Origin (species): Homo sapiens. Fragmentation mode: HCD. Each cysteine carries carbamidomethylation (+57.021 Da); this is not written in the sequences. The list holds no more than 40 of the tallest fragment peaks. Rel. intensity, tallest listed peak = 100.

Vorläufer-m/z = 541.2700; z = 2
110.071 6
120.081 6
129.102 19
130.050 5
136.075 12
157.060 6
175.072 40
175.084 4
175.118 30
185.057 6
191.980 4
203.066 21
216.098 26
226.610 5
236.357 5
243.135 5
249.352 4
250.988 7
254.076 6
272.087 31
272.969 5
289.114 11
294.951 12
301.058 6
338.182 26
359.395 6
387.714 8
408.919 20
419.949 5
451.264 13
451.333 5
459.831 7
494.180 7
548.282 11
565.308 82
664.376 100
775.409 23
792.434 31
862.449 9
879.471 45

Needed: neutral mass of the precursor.
That works out to 1080.525 Da: (m/z − 1.00728) × 2.

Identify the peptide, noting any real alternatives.
DSSQVNLYR (high)

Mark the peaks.
664.376 is y5, 565.308 is y4, 879.471 is y7, 175.072 is a2, 272.087 is b3-H2O, 792.434 is y6, 175.118 is y1, 338.182 is y2, 216.098 is internal SQ, 775.409 is y6-NH3, 203.066 is b2, 451.264 is y3, 136.075 is imm(Y), 548.282 is y4-NH3, 185.057 is b2-H2O

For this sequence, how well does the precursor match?
Since the calculated m/z is 541.2673, the error works out to +5.0 ppm.

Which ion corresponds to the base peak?
Ion y5 is the peak at m/z 664.376: the last 5 residues (VNLYR), charge 1+.

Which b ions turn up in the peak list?
b2.

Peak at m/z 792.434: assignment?
The peak at m/z 792.434 belongs to y6, i.e. the last 6 residues (QVNLYR), charge 1+.